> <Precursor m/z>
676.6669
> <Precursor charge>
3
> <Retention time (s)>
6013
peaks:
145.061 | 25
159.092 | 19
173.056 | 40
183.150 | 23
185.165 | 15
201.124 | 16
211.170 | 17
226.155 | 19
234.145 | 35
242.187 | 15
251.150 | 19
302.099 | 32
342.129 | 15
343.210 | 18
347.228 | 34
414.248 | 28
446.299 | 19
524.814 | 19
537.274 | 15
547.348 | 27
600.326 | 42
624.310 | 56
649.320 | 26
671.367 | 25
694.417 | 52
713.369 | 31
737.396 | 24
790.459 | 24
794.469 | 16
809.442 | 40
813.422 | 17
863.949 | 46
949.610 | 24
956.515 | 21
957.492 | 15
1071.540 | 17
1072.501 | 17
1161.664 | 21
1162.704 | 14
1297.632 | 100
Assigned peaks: 234.145 is y2, 347.228 is y3, 446.299 is y4, 547.348 is y5, 694.417 is y6, 809.442 is y7, 956.515 is y8, 1071.540 is y9, 1297.632 is y11, 649.320 is y11^2, 713.369 is y12^2, 813.422 is y14^2, 863.949 is y15^2, 173.056 is b2, 302.099 is b3, 145.061 is a2, 201.124 is internal-SL, 226.155 is internal-KP, 242.187 is internal-LK, 342.129 is internal-PED
Best match: N[+0.9840]GETSLKPEDFDFTVLSK
Confidence in the match: very high, 99%
Molecular formula: C90H138N20O33; Share of listed intensity explained: 58%; Bond coverage: 13 of 17; Protein match: Methyl-CpG-binding domain protein 4 (MBD4, O95243); Residues: 131-148; Protein's organism: Homo sapiens; Precursor neutral mass: 2026.979 Da; Stretches of unproven order: N1-G2, S5-L6, P8-E9, S17-K18

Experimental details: The origin of the sample is Homo sapiens. Sample conditions: treatment: SP1 motif DNA; method: label-free; digestion: trypsin and LysC. Cleaved with trypsin. Fragmentation = HCD.